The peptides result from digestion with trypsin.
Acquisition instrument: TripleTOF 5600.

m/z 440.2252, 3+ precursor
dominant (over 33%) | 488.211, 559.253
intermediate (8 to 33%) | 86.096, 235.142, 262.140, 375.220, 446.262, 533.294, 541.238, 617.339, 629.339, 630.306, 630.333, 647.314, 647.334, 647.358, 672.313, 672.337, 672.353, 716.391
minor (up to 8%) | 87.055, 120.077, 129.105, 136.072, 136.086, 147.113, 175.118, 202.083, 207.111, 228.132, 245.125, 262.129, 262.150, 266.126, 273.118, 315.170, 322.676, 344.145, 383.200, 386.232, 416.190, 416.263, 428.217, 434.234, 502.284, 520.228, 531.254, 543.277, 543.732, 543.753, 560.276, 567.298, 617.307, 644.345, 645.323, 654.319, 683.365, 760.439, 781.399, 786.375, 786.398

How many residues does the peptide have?
Residue count: 12.

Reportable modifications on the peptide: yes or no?
The answer is no.

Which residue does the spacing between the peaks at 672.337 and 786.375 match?
The separation is 114.038, consistent with asparagine (N) at residue mass 114.043.

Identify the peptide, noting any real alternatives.
ERSDALNSAIDK [99%]

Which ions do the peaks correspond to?
86.096 (L/I immonium) | 87.055 (N immonium) | 147.113 (y1) | 202.083 (internal-NS) | 262.140 (y2) | 273.118 (internal-NSA) | 315.170 (y6-H2O²⁺) | 446.262 (y4) | 488.211 (b4) | 531.254 (a5) | 533.294 (y5) | 541.238 (b5-H2O) | 559.253 (b5) | 630.306 (y6-NH3) | 647.334 (y6) | 654.319 (b6-H2O) | 672.337 (b6) | 786.375 (b7)